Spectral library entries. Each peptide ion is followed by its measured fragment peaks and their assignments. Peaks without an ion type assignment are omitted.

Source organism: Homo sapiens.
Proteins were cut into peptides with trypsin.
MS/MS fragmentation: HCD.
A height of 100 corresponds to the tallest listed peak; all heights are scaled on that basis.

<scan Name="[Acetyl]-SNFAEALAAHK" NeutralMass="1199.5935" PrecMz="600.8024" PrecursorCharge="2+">
<mz>244.0921 810.4447 739.4078 610.3648 957.5128 226.0814 284.1713 120.0804 110.0709 147.1123 129.1019 391.1598 539.3287 234.1229 426.2439 355.2075 102.0546 721.3960 373.1485 374.1300 227.0664 462.1991 445.1745 266.1614 130.0860 216.0989 592.2943 792.4335 444.1848 591.7948 262.1169</mz>
<y>100 93 71 50 49 43 32 31 28 26 25 20 19 17 17 16 14 12 11 10 10 9 9 9 9 8 7 7 6 6 5</y>
<annotation>"b2" "y8" "y7" "y6" "y9" "b2-H2O" "y2" "Imm-F" "Imm-H" "y1" "y1-H2O" "b3" "y5" "internal NF-CO" "y4" "y3" "a1" "y7-H2O" "b3-H2O" "b3-NH3" "b2-NH3" "b4" "b4-NH3" "y2-H2O" "y1-NH3" "a2" "prec-NH3^2" "y8-H2O" "b4-H2O" "prec-H2O^2" "internal NF"</annotation>
</scan>
Match confidence: very strong

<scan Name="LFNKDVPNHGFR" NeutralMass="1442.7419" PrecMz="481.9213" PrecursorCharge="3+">
<mz>727.3632 120.0810 233.1649 379.2088 364.1857 941.4581 826.4331 516.2690 592.3029 413.7192 630.3104 535.2821 358.1712 110.0716 665.8380 710.3401 258.6375 261.1597 243.1452 444.2264 583.7914 618.3229 355.6719 717.3942 457.2411 175.1190 505.2408 657.3229 476.5781 262.1189 476.2432 395.2031 526.7722 184.1082 924.4319 212.1027 471.2337 405.2060 343.1964 1069.5503</mz>
<y>100 64 53 44 41 40 31 31 22 20 19 19 16 16 16 16 15 14 14 14 13 12 11 11 10 9 9 9 8 7 7 7 7 6 6 6 4 4 4 4</y>
<annotation>"y6" "Imm-F" "a2" "y3" "y6^2" "y8" "y7" "y4" "y10^2" "y7^2" "y5" "y9^2" "internal NKD" "Imm-H" "y11^2" "y6-NH3" "y4^2" "b2" "internal NK" "y11^3" "y10-NH3^2" "b5" "y6-NH3^2" "b6" "internal NKDV" "y1" "internal FNKD" "y11-NH3^2" "prec-NH3^3 M+1" "internal FN" "prec-NH3^3" "y10^3" "y9-NH3^2" "internal PN-CO" "y8-NH3" "internal PN" "y8^2" "y7-NH3^2" "internal KDV" "y9"</annotation>
</scan>
Match confidence: very strong

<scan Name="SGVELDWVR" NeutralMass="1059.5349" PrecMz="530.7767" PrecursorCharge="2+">
<mz>817.4196 688.3768 575.2928 244.1290 460.2659 175.1189 229.1181 799.4085 145.0608 373.1711 916.4894 129.1022 201.1233 274.1867 157.0971 117.0661 973.5079 226.1181 216.1341 286.1394 355.1605 345.1773 521.7679 159.0916 102.0553 458.7475</mz>
<y>100 66 41 23 21 15 13 11 10 10 9 8 7 6 5 4 3 3 3 3 3 2 2 1 1 1</y>
<annotation>"y6" "y5" "y4" "b3" "y3" "y1" "internal VE" "y6-H2O" "b2" "b4" "y7" "internal GV-CO" "internal VE-CO" "y2" "internal GV" "a2" "y8" "b3-H2O" "a3" "internal GVE" "b4-H2O" "a4" "prec-H2O^2" "Imm-W" "Imm-E" "y7^2"</annotation>
</scan>
Match confidence: very strong